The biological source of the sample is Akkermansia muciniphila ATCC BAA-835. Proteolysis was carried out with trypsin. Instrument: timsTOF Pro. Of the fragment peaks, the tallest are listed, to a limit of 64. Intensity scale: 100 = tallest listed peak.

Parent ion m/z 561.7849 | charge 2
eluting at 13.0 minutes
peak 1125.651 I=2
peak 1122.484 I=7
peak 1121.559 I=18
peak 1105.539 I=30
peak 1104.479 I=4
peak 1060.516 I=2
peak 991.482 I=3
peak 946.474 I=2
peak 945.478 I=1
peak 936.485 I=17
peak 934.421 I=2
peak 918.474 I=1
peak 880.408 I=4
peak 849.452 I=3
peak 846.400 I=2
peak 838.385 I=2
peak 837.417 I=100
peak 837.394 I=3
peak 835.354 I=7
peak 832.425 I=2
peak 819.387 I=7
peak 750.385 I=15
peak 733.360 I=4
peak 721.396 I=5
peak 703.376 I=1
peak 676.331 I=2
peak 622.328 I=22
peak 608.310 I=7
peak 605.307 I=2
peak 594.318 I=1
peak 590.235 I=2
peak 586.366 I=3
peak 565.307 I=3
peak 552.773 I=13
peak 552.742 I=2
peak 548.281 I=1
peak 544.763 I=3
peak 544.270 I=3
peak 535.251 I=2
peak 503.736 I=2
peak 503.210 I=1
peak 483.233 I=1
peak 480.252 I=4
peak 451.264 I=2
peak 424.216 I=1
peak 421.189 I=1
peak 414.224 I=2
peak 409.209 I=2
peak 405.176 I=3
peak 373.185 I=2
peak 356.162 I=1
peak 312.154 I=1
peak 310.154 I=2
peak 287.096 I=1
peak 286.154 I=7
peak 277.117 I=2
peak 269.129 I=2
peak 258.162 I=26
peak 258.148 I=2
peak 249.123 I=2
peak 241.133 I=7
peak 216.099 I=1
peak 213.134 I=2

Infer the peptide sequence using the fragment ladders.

A precursor at m/z 561.7849 with charge 2+ means a neutral mass of 1121.555 Da.

y series, read from the C-terminus, starting from water plus a proton (19.018):
y 451.264: +432.246 = an unresolved gap
y 565.307: +114.043 = N
y 622.328: +57.021 = G
y 750.385: +128.057 = Q
y 837.417: +87.032 = S
y 936.485: +99.068 = V
The gap from the last y ion to the whole peptide (MH+) is 186.08, which corresponds to W

b ladder, read from the N-terminal end, beginning with a proton (1.007):
b2 286.154: +285.147 = tentatively E + R, or V + W, order unknown
b3 373.185: +87.031 = S

Sequence with mass gaps: WVSQGN[gap 432.246].

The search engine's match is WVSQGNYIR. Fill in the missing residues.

The gap of 432.246 is YIR, calculated 432.249.
The peptide's calculated mass is 1121.562 Da.

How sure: secure
Labelled peaks:
m/z 216.099: internal SQ
m/z 258.162: a2
m/z 286.154: b2
m/z 373.185: b3
m/z 451.264: y3
m/z 483.233: b4-H2O
m/z 548.281: y4-NH3
m/z 565.307: y4
m/z 605.307: y5-NH3
m/z 622.328: y5
m/z 733.360: y6-NH3
m/z 750.385: y6
m/z 837.417: y7
m/z 918.474: y8-H2O
m/z 936.485: y8